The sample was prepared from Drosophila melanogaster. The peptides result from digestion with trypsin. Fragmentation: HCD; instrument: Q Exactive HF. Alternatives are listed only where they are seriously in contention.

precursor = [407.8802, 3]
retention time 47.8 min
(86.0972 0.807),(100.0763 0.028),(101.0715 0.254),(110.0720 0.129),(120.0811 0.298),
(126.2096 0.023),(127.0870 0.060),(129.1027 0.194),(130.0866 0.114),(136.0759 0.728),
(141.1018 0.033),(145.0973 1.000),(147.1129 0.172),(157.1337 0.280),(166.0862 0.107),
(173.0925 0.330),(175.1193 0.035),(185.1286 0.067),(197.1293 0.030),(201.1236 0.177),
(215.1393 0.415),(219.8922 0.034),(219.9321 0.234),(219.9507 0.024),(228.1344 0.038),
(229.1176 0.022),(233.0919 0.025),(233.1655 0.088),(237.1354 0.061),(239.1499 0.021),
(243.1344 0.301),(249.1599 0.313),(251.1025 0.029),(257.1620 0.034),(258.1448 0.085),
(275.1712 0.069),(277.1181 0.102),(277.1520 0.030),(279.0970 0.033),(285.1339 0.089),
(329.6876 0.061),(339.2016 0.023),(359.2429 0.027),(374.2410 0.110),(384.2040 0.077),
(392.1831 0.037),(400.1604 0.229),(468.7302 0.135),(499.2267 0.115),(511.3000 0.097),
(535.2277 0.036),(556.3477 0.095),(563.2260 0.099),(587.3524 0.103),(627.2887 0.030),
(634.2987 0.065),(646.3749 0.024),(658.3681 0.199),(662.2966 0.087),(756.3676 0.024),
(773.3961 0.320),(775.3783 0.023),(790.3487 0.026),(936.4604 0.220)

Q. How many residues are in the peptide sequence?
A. 10 residues.

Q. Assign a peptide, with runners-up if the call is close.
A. TALYDFHVQK [99%]

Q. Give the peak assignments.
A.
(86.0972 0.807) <immonium L/I>,(100.0763 0.028) <?>,(101.0715 0.254) <immonium Q>,(110.0720 0.129) <immonium H>,(120.0811 0.298) <immonium F>,
(126.2096 0.023) <?>,(127.0870 0.060) <?>,(129.1027 0.194) <y(1)-H2O>,(130.0866 0.114) <y(1)-NH3>,(136.0759 0.728) <immonium Y>,
(141.1018 0.033) <?>,(145.0973 1.000) <a(2)>,(147.1129 0.172) <y(1)>,(157.1337 0.280) <internal-AL-CO>,(166.0862 0.107) <?>,
(173.0925 0.330) <b(2)>,(175.1193 0.035) <?>,(185.1286 0.067) <internal-AL>,(197.1293 0.030) <?>,(201.1236 0.177) <?>,
(215.1393 0.415) <?>,(219.8922 0.034) <?>,(219.9321 0.234) <?>,(219.9507 0.024) <?>,(228.1344 0.038) <internal-VQ>,
(229.1176 0.022) <?>,(233.0919 0.025) <?>,(233.1655 0.088) <?>,(237.1354 0.061) <internal-HV>,(239.1499 0.021) <?>,
(243.1344 0.301) <?>,(249.1599 0.313) <?>,(251.1025 0.029) <internal-YD-CO>,(257.1620 0.034) <y(2)-H2O>,(258.1448 0.085) <y(2)-NH3>,
(275.1712 0.069) <y(2)>,(277.1181 0.102) <?>,(277.1520 0.030) <?>,(279.0970 0.033) <internal-YD>,(285.1339 0.089) <internal-FH>,
(329.6876 0.061) <y(5)²⁺>,(339.2016 0.023) <?>,(359.2429 0.027) <?>,(374.2410 0.110) <y(3)>,(384.2040 0.077) <internal-FHV>,
(392.1831 0.037) <internal-LYD>,(400.1604 0.229) <internal-DFH>,(468.7302 0.135) <y(7)²⁺>,(499.2267 0.115) <?>,(511.3000 0.097) <y(4)>,
(535.2277 0.036) <?>,(556.3477 0.095) <?>,(563.2260 0.099) <internal-YDFH>,(587.3524 0.103) <?>,(627.2887 0.030) <?>,
(634.2987 0.065) <?>,(646.3749 0.024) <?>,(658.3681 0.199) <y(5)>,(662.2966 0.087) <?>,(756.3676 0.024) <y(6)-NH3>,
(773.3961 0.320) <y(6)>,(775.3783 0.023) <?>,(790.3487 0.026) <?>,(936.4604 0.220) <y(7)>

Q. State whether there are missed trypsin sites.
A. None were missed.

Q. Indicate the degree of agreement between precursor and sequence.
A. Against the calculated m/z of 407.8803, the error is -0.2 ppm.

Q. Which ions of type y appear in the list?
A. y1, y2, y3, y4, y5, y6 and y7.

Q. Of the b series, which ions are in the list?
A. b2.